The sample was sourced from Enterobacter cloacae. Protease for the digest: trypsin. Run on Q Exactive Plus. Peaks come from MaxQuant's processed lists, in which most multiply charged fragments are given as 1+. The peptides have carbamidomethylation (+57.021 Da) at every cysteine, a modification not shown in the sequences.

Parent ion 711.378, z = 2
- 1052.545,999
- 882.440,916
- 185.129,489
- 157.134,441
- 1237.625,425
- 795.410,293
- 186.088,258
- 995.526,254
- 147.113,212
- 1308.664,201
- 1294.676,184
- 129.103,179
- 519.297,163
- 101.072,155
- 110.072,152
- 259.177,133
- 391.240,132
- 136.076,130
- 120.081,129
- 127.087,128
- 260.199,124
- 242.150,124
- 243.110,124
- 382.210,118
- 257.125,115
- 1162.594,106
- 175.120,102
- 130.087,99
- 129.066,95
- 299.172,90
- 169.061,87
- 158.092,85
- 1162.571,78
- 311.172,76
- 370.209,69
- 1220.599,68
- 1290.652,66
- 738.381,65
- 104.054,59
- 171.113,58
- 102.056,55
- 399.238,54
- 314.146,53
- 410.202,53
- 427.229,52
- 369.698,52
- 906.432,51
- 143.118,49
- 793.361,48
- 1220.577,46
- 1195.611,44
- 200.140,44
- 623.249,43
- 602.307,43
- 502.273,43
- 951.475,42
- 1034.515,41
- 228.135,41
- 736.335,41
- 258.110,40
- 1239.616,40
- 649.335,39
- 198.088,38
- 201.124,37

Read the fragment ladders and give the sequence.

The precursor is at m/z 711.378, its charge is 2+, and its neutral mass is 1420.741 Da.

The y-ion series, read from the C-terminus, with a start of 19.018 (water plus a proton):
y1 147.113: +128.095 = K
y2 260.199: +113.086 = L/I
y3 391.240: +131.041 = M
y4 519.297: +128.057 = Q
y6 795.410: +276.113 = perhaps E + F (order unknown)
y7 882.440: +87.030 = S
y8 995.526: +113.086 = L/I
y9 1052.545: +57.019 = G
y11 1237.625: +185.080 = perhaps A + N, or G + Q (order unknown)
y12 1308.664: +71.039 = A
Last y ion to whole peptide (MH+): 113.08 = L/I

b ladder from the N-terminus, baseline proton = 1.007:
b2 185.129: +184.122 = perhaps A + L/I (order unknown)
b3 242.150: +57.021 = G
b4 370.209: +128.059 = Q
b5 427.229: +57.020 = G

Result: LAGQGLS(276.113 Da)QMLK, incomplete where a mass is shown. I and L are not distinguished.

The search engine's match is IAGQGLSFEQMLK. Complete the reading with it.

FE weighs 276.111, for the gap of 276.113.
Calculated mass 1420.738 Da; observed 1420.741 Da.

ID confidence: 99%
Assigned peaks:
* 147.113 = y1
* 260.199 = y2
* 391.240 = y3
* 519.297 = y4
* 795.410 = y6
* 882.440 = y7
* 995.526 = y8
* 1052.545 = y9
* 1237.625 = y11
* 1308.664 = y12
* 185.129 = b2
* 242.150 = b3
* 370.209 = b4
* 427.229 = b5
* 129.103 = y1-H2O
* 130.087 = y1-NH3
* 502.273 = y4-NH3
* 1162.594 = y10-H2O
* 1220.599 = y11-NH3
* 1290.652 = y12-H2O
* 410.202 = b5-NH3
* 157.134 = a2
* 399.238 = a5
* 129.066 = internal AG
* 143.118 = internal GL-CO
* 158.092 = internal GQ-CO
* 171.113 = internal GL
* 186.088 = internal GQ
* 201.124 = internal LS
* 243.110 = internal GQG
* 257.125 = internal AGQ
* 258.110 = internal EQ
* 299.172 = internal QGL
* 314.146 = internal AGQG
* 101.072 = imm Q
* 102.056 = imm E
* 104.054 = imm M
* 120.081 = imm F